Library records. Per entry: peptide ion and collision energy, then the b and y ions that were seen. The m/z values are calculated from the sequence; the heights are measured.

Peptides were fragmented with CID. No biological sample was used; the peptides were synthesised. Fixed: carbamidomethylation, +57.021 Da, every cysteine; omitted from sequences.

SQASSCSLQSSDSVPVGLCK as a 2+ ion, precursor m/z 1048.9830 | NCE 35
#1 307.1435/2.0 <y2>
#2 420.2275/2.0 <y3>
#3 477.2490/11.0 <y4>
#4 673.3702/100.0 <y6>
#5 708.2617/1.0 <b7>
#6 772.4386/6.0 <y7>
#7 821.3458/3.0 <b8>
#8 859.4706/6.0 <y8>
#9 862.4031/2.0 <y16²⁺>
#10 905.9191/2.0 <y17²⁺>
#11 941.4377/5.0 <y18²⁺>
#12 949.4044/6.0 <b9>
#13 974.4976/5.0 <y9>
#14 1005.4670/5.0 <y19²⁺>
#15 1036.4364/2.0 <b10>
#16 1061.5295/6.0 <y10>
#17 1123.4684/3.0 <b11>
#18 1148.5616/16.0 <y11>
#19 1238.4954/4.0 <b12>
#20 1276.6201/8.0 <y12>
#21 1325.5273/1.0 <b13>
#22 1389.7042/9.0 <y13>
#23 1424.5958/36.0 <b14>
#24 1476.7363/3.0 <y14>
#25 1620.7170/6.0 <b16>
#26 1636.7670/1.0 <y15>
#27 1723.7990/1.0 <y16>
#28 1790.8225/2.0 <b18>

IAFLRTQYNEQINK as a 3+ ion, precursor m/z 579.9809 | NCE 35
#1 185.1284/4.0 <b2>
#2 332.1969/1.0 <b3>
#3 415.7478/2.0 <b7²⁺>
#4 445.2809/1.0 <b4>
#5 497.2794/1.0 <b8²⁺>
#6 502.2984/2.0 <y4>
#7 518.7565/7.0 <y8²⁺>
#8 554.3009/1.0 <b9²⁺>
#9 569.2804/2.0 <y9²⁺>
#10 631.3409/1.0 <y5>
#11 647.3309/5.0 <y10²⁺>
#12 703.8730/9.0 <y11²⁺>
#13 739.3936/2.0 <b12²⁺>
#14 745.3839/4.0 <y6>
#15 777.4072/100.0 <y12²⁺>
#16 796.4150/2.0 <b13²⁺>
#17 812.9257/20.0 <y13²⁺>
#18 908.4472/2.0 <y7>

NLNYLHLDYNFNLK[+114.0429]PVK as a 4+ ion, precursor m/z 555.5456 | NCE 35
#1 228.1343/5.0 <b2>
#2 342.1772/1.0 <b3>
#3 343.2340/11.0 <y3>
#4 349.7316/2.0 <y5²⁺>
#5 406.7531/2.0 <y6²⁺>
#6 480.2873/3.0 <y7²⁺>
#7 488.9330/1.0 <y11³⁺>
#8 505.2405/2.0 <b4>
#9 534.6193/4.0 <y12³⁺>
#10 537.3087/6.0 <y8²⁺>
#11 572.3140/2.0 <y13³⁺>
#12 585.3719/8.0 <y4>
#13 618.3246/2.0 <b5>
#14 626.3162/6.0 <b14³⁺>
#15 630.8040/3.0 <b10²⁺>
#16 658.6671/9.0 <b15³⁺>
#17 664.6828/100.0 <y15³⁺>
#18 691.6899/2.0 <b16³⁺>
#19 698.4559/4.0 <y5>
#20 702.3774/7.0 <y16³⁺>
#21 704.3383/4.0 <b11²⁺>
#22 732.8959/1.0 <y11²⁺>
#23 761.3597/4.0 <b12²⁺>
#24 801.4254/1.0 <y12²⁺>
#25 812.4988/3.0 <y6>
#26 817.9017/3.0 <b13²⁺>
#27 857.9674/2.0 <y13²⁺>

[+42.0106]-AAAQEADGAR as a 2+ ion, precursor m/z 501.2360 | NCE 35
#1 175.1190/37.0 <y1>
#2 185.0921/19.0 <b2>
#3 245.1244/2.0 <y5²⁺>
#4 246.1561/10.0 <y2>
#5 256.1292/39.0 <b3>
#6 303.1775/4.0 <y3>
#7 309.6457/1.0 <y6²⁺>
#8 373.6750/16.0 <y7²⁺>
#9 384.1878/16.0 <b4>
#10 409.1936/32.0 <y8²⁺>
#11 418.2045/49.0 <y4>
#12 444.7121/58.0 <y9²⁺>
#13 489.2416/100.0 <y5>
#14 513.2303/48.0 <b5>
#15 584.2675/45.0 <b6>
#16 618.2842/56.0 <y6>
#17 699.2944/3.0 <b7>
#18 746.3428/47.0 <y7>
#19 756.3159/8.0 <b8>
#20 817.3799/6.0 <y8>
#21 827.3530/67.0 <b9>
#22 888.4170/1.0 <y9>

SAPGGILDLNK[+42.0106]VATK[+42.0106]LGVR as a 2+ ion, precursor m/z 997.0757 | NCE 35
#1 331.2088/4.0 <y3>
#2 444.2929/6.0 <y4>
#3 483.2562/1.0 <b6>
#4 596.3402/1.0 <b7>
#5 614.3984/7.0 <y5>
#6 711.3672/2.0 <b8>
#7 715.4461/13.0 <y6>
#8 755.9512/2.0 <y13²⁺>
#9 775.4329/1.0 <b15²⁺>
#10 786.4832/24.0 <y7>
#11 812.4932/2.0 <y14²⁺>
#12 824.4512/5.0 <b9>
#13 831.9749/2.0 <b16²⁺>
#14 841.0040/2.0 <y15²⁺>
#15 885.5516/10.0 <y8>
#16 910.0198/3.0 <b18²⁺>
#17 918.0411/100.0 <y17²⁺>
#18 938.4942/4.0 <b10>
#19 953.5596/5.0 <y18²⁺>
#20 1055.6571/5.0 <y9>
#21 1108.5997/4.0 <b11>
#22 1169.7001/11.0 <y10>
#23 1207.6681/10.0 <b12>
#24 1278.7052/5.0 <b13>
#25 1282.7842/6.0 <y11>
#26 1379.7529/3.0 <b14>
#27 1397.8110/9.0 <y12>
#28 1510.8951/11.0 <y13>
#29 1549.8584/4.0 <b15>
#30 1662.9425/5.0 <b16>
#31 1819.0323/4.0 <b18>

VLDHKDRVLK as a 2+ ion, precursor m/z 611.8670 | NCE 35
#1 260.1969/2.6 <y2>
#2 328.1867/5.3 <b3>
#3 432.7379/13.2 <b7²⁺>
#4 448.2773/100.0 <y7²⁺>
#5 465.2456/10.5 <b4>
#6 482.2722/10.5 <b8²⁺>
#7 505.7907/23.7 <y8²⁺>
#8 515.3664/29.0 <y4>
#9 538.8142/76.3 <b9²⁺>
#10 562.3328/36.8 <y9²⁺>
#11 593.3406/34.2 <b5>
#12 630.3933/34.2 <y5>
#13 708.3675/15.8 <b6>
#14 758.4883/15.8 <y6>
#15 864.4686/5.3 <b7>
#16 895.5472/7.9 <y7>
#17 963.5370/5.3 <b8>
#18 1010.5742/5.3 <y8>
#19 1076.6211/13.2 <b9>

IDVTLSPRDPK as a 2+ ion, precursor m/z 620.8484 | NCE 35
#1 244.1656/34.0 <y2>
#2 429.2344/1.0 <b4>
#3 506.7929/13.0 <y9²⁺>
#4 542.3184/1.0 <b5>
#5 564.3064/1.0 <y10²⁺>
#6 612.3464/9.0 <y5>
#7 699.3784/6.0 <y6>
#8 812.4625/2.0 <y7>
#9 913.5101/2.0 <y8>
#10 997.5313/100.0 <b9>

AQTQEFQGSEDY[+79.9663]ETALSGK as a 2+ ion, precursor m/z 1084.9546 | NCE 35
#1 404.2504/12.0 <y4>
#2 429.2092/1.0 <b4>
#3 475.2875/6.0 <y5>
#4 532.2208/1.0 <y9²⁺>
#5 558.2518/7.0 <b5>
#6 576.3351/13.0 <y6>
#7 640.2581/1.0 <y11²⁺>
#8 668.7689/8.0 <y12²⁺>
#9 705.3203/15.0 <b6>
#10 732.7982/4.0 <y13²⁺>
#11 806.3323/6.0 <y14²⁺>
#12 833.3788/18.0 <b7>
#13 870.8536/5.0 <y15²⁺>
#14 890.4003/16.0 <b8>
#15 934.8829/8.0 <y16²⁺>
#16 948.4074/17.0 <y8>
#17 977.4323/8.0 <b9>
#18 985.4068/41.0 <y17²⁺>
#19 1049.4360/8.0 <y18²⁺>
#20 1063.4343/19.0 <y9>
#21 1106.4749/4.0 <b10>
#22 1192.4769/1.0 <y10>
#23 1221.5018/9.0 <b11>
#24 1279.5089/25.0 <y11>
#25 1336.5304/100.0 <y12>
#26 1464.5890/8.0 <y13>
#27 1593.5741/13.0 <b13>
#28 1611.6575/35.0 <y14>
#29 1694.6218/4.0 <b14>
#30 1740.7001/12.0 <y15>
#31 1765.6589/10.0 <b15>
#32 1878.7429/20.0 <b16>
#33 1965.7750/4.0 <b17>
#34 1969.8063/2.0 <y17>

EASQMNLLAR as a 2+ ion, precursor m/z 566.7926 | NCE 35
#1 175.1190/20.7 <y1>
#2 201.0870/6.9 <b2>
#3 246.1561/86.2 <y2>
#4 288.1190/8.0 <b3>
#5 359.2401/98.8 <y3>
#6 416.1776/6.9 <b4>
#7 423.2367/13.8 <y7²⁺>
#8 466.7527/62.1 <y8²⁺>
#9 472.3242/43.7 <y4>
#10 502.2713/6.9 <y9²⁺>
#11 547.2181/10.3 <b5>
#12 586.3671/100.0 <y5>
#13 661.2610/3.4 <b6>
#14 717.4076/93.1 <y6>
#15 774.3451/6.9 <b7>
#16 845.4662/14.9 <y7>
#17 887.4291/12.6 <b8>
#18 932.4982/27.6 <y8>
#19 958.4662/9.2 <b9>
#20 1003.5353/1.1 <y9>

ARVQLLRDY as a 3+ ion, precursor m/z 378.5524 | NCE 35
#1 182.0812/6.0 <y1>
#2 227.1082/2.0 <y3²⁺>
#3 228.1455/36.0 <b2>
#4 283.6503/31.0 <y4²⁺>
#5 284.6819/58.0 <b5²⁺>
#6 297.1081/7.0 <y2>
#7 327.2139/26.0 <b3>
#8 340.1923/23.0 <y5²⁺>
#9 341.2239/36.0 <b6²⁺>
#10 404.2216/1.0 <y6²⁺>
#11 419.2745/13.0 <b7²⁺>
#12 453.2092/79.0 <y3>
#13 453.7558/22.0 <y7²⁺>
#14 455.2725/47.0 <b4>
#15 476.7880/22.0 <b8²⁺>
#16 531.8063/3.0 <y8²⁺>
#17 566.2933/100.0 <y4>
#18 568.3566/26.0 <b5>
#19 679.3774/32.0 <y5>
#20 681.4406/1.0 <b6>

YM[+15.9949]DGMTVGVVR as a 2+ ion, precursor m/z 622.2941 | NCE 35
#1 274.1874/14.0 <y2>
#2 311.1060/19.0 <b2>
#3 373.2558/5.0 <y3>
#4 409.7313/1.0 <y8²⁺>
#5 426.1329/13.0 <b3>
#6 430.2773/49.0 <y4>
#7 467.2448/2.0 <y9²⁺>
#8 483.1544/5.0 <b4>
#9 529.3456/22.0 <y5>
#10 540.7625/14.0 <y10²⁺>
#11 614.1949/48.0 <b5>
#12 630.3933/38.0 <y6>
#13 715.2426/6.0 <b6>
#14 761.4338/9.0 <y7>
#15 814.3110/11.0 <b7>
#16 818.4553/23.0 <y8>
#17 871.3325/2.0 <b8>
#18 933.4822/100.0 <y9>
#19 970.4009/10.0 <b9>
#20 1069.4692/4.0 <b10>
#21 1080.5176/4.0 <y10>

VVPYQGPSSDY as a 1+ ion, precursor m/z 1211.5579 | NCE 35
#1 568.2249/2.0 <y5>
#2 625.2464/6.0 <y6>
#3 644.3402/1.0 <b6>
#4 753.3050/5.0 <y7>
#5 915.4570/2.0 <b9>
#6 1013.4211/100.0 <y9>
#7 1030.4840/4.0 <b10>